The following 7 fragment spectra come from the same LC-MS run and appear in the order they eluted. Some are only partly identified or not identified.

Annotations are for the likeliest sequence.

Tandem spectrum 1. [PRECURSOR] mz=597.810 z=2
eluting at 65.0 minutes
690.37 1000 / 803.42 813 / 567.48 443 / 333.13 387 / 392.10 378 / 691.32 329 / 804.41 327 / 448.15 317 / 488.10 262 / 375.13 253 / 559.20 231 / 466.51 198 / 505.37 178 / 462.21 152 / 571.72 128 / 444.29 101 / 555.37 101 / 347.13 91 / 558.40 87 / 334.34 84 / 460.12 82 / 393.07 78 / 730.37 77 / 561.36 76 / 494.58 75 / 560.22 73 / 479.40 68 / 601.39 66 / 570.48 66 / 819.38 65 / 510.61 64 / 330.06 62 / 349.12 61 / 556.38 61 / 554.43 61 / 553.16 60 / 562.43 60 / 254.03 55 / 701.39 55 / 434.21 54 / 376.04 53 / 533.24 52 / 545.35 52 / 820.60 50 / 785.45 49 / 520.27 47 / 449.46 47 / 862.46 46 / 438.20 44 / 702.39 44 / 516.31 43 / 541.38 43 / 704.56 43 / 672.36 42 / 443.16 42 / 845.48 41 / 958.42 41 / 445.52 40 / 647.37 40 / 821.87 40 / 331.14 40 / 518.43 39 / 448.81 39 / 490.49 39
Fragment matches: {"y3+": 333.13, "b3-NH3+": 375.13, "b3-NH3+ 13C": 376.04, "b3+": 392.10, "b3+ 13C": 393.07, "y4+": 448.15, "b8++": 460.12, "y8++": 466.51, "b4-NH3+": 488.10, "b4+": 505.37, "y5-H2O+": 559.20, "b5-NH3+": 601.39, "y6-H2O+": 672.36, "y6+": 690.37, "y6+ 13C": 691.32, "b6-NH3+": 730.37, "y7-H2O+": 785.45, "y7+": 803.42, "y7+ 13C": 804.41, "b7-NH3+": 845.48, "b7+": 862.46}
Likeliest peptide: [Carbamyl]-YGKLLEDGTR (45%); or YGK[Carbamyl]LLEDGTR (40%)
Same sequence; the site is what is uncertain.

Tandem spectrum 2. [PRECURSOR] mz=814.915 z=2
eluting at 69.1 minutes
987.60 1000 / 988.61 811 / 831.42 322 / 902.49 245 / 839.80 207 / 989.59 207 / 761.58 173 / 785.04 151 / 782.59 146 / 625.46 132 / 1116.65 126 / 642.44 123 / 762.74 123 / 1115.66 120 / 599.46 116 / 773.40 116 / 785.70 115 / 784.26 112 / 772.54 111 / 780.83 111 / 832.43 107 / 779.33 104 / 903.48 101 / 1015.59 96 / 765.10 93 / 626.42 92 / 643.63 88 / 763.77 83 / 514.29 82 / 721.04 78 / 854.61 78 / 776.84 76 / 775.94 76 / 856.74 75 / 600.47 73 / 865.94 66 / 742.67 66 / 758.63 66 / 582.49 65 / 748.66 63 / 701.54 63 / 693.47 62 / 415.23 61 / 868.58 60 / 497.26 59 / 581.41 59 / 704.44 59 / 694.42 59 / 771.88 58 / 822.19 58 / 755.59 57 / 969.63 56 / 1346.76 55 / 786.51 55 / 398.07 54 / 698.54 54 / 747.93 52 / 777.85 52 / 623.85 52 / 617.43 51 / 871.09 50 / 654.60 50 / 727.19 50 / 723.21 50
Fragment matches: {"b4-NH3+": 497.26, "b4+": 514.29, "y5-H2O+": 599.46, "y5+": 617.43, "b5-NH3+": 625.46, "b5+": 642.44, "y12++": 701.54, "y6+": 704.44, "y7+": 761.58, "b7+": 868.58, "y9-H2O+": 969.63, "y9+": 987.60, "y10+": 1115.66}
Likeliest peptide: NIDK[Carbamyl]QPEGSSILER (90%)
Theoretical neutral mass: 1627.8166 Da | Intensity explained: 28% | Bond coverage: 6 of 13

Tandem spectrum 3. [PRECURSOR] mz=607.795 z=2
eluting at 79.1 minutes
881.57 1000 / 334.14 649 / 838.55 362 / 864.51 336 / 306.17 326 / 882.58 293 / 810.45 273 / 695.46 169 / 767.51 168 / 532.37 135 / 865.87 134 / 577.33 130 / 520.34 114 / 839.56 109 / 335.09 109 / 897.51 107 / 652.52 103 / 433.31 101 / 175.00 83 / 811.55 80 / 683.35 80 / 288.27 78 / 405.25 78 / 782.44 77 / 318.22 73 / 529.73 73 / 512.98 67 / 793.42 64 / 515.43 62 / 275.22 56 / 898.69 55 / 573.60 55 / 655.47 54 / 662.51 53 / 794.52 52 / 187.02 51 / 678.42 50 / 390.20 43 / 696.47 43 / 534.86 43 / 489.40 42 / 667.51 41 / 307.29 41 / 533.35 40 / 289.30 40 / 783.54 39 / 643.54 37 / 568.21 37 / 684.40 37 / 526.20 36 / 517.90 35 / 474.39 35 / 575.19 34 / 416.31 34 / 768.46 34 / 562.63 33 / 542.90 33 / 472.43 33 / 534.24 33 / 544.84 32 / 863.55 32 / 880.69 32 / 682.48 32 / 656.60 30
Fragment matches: {"a2+": 306.17, "y2+": 318.22, "b2+": 334.14, "b3+": 405.25, "y3-NH3+": 416.31, "y3+": 433.31, "y4-NH3+": 515.43, "b4+": 520.34, "y4+": 532.37, "y4+ 13C": 533.35, "y5-NH3+": 678.42, "b5+": 683.35, "b5+ 13C": 684.40, "y5+": 695.46, "y5+ 13C": 696.47, "b6+": 782.44, "b6+ 13C": 783.54, "y6-NH3+": 793.42, "y6+": 810.45, "y6+ 13C": 811.55, "y7-H2O+": 863.55, "y7-NH3+": 864.51, "y7+": 881.57, "y7+ 13C": 882.58, "b7+": 897.51, "b7+ 13C": 898.69}
Likeliest peptide: FWADYVDK[Carbamyl]K (90%)
Theoretical neutral mass: 1213.5768 Da | Intensity explained: 64% | Bond coverage: 6 of 8

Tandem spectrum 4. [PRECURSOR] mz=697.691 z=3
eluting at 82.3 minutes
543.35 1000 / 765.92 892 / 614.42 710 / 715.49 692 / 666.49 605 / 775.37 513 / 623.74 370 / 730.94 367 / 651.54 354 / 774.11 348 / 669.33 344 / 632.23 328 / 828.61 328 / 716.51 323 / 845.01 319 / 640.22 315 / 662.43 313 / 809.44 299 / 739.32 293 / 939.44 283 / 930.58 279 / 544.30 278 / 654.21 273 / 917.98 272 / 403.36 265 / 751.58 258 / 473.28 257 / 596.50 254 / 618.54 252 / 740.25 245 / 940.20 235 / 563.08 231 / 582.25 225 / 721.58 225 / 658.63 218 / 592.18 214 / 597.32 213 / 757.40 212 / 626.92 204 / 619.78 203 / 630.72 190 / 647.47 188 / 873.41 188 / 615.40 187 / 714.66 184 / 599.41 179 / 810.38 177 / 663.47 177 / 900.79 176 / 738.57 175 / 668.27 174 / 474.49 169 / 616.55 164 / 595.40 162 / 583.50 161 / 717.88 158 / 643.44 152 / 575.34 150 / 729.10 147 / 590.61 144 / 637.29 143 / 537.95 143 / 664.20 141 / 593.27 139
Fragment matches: {"b5+": 473.28, "y5+": 543.35, "y6+": 614.42, "b13++": 632.23, "b8-NH3+": 669.33, "y7+": 715.49, "y7+ 13C": 716.51, "b9+": 757.40, "b16++": 775.37, "y8+": 828.61}
Likeliest peptide: NVGSDAAAAYTAK[Carbamyl]ITAPDGVR (35%); or something else (65%)

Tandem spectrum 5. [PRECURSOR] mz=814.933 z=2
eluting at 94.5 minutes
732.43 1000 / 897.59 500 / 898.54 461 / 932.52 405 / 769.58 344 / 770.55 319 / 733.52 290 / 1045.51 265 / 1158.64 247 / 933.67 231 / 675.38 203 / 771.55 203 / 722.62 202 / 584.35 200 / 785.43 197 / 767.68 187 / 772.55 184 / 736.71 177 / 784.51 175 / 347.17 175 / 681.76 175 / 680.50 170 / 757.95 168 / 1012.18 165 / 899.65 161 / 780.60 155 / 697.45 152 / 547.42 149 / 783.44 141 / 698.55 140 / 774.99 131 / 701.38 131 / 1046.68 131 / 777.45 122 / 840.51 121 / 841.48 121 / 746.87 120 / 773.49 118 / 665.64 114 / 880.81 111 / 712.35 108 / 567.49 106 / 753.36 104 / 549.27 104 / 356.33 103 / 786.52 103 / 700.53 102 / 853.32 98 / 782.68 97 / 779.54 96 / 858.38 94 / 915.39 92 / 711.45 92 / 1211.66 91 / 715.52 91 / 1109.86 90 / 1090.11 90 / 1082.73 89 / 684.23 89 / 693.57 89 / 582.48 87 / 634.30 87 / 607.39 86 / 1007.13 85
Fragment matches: none made
Likeliest peptide: not identified

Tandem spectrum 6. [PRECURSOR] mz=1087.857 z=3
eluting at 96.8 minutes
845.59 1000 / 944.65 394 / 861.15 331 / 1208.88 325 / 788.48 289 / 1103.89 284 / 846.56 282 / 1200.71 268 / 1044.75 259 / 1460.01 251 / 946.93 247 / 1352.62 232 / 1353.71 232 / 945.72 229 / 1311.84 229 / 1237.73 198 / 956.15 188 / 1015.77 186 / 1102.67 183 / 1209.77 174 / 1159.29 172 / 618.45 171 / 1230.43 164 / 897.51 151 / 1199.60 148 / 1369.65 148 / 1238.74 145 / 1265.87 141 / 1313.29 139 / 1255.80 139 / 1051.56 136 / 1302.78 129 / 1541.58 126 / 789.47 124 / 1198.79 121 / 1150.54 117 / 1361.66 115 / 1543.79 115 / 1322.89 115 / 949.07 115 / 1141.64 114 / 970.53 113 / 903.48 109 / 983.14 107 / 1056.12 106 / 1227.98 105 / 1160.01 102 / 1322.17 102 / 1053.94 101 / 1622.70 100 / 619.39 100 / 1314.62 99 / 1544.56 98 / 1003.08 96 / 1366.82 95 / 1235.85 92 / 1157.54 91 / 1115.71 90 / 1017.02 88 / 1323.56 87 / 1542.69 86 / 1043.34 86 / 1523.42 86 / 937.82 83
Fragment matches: {"y5+": 618.45, "y7+": 788.48, "y7+ 13C": 789.47, "y8+": 845.59, "y8+ 13C": 846.56, "y17++": 861.15, "y9+": 944.65, "y9+ 13C": 945.72, "y19++": 983.14, "y10+": 1015.77, "y20++": 1051.56, "y11+": 1102.67, "b22++": 1208.88, "b23++": 1237.73, "y12+": 1265.87, "b25++": 1322.89, "y25++": 1361.66, "y27++": 1460.01}
Likeliest peptide: EVDPVVYNMLHEDPGN[Deamidated]VSYSAVGGLSDQIR (70%); or EVDPVVYNMLHEDPGNVSYSAVGGLSDQIR picked at isotope +1 (10%); or something else (20%)
A deamidated peptide is hard to tell from a heavier isotope of the unmodified one.

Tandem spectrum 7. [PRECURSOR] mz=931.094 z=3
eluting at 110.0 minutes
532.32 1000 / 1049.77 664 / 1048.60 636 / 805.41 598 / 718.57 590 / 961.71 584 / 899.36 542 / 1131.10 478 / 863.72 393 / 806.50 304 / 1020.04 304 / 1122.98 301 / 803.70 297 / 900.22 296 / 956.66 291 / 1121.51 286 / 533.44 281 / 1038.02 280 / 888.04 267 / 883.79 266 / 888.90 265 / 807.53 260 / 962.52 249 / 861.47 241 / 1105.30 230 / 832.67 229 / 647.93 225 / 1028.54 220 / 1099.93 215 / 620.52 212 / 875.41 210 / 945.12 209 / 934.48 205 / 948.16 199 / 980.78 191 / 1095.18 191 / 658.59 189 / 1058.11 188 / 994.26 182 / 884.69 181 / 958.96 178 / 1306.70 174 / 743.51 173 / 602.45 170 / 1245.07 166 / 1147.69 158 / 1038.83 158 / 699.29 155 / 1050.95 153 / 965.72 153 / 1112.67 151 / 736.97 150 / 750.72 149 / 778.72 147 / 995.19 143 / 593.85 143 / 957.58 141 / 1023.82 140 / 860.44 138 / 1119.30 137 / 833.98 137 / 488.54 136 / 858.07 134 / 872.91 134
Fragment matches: {"y4+": 532.32, "y4+ 13C": 533.44, "y5+": 718.57, "y6+": 805.41, "y6+ 13C": 806.50, "b8-H2O+": 861.47, "y17++": 883.79, "y8+": 961.71, "y8+ 13C": 962.52, "b20++": 994.26, "y9+": 1048.60, "y10+": 1147.69}
Likeliest peptide: [Carbamyl]-DFKGSADDFTTGGNMGVSGVSWPIFR (15%); or DFK[Carbamyl]GSADDFTTGGNMGVSGVSWPIFR (15%); or something else (70%)
Same sequence; the site is what is uncertain.

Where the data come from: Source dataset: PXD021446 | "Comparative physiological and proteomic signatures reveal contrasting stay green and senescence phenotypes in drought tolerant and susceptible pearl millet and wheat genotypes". Organisms in this study: Triticum aestivum and [Pennisetum] glaucum subsp. monodii. SDS/phenol protein extraction, SDS-PAGE pre-fractionation, in-gel trypsin digestion; 1 µg peptides on EASY-Spray C18 50 cm column, 90 min gradient, nESI-MS/MS on LTQ Orbitrap Elite, top-20 CID data-dependent acquisition; NSAF label-free quantification. Recorded for this sample: extract: total protein, SDS-PAGE pre-fractionated, in-gel tryptic digest. Proteins were proteolysed with trypsin. The fragmentation method was CID, and the measurements were made on LTQ Orbitrap Elite. Fragment tolerance: 0.5 m/z.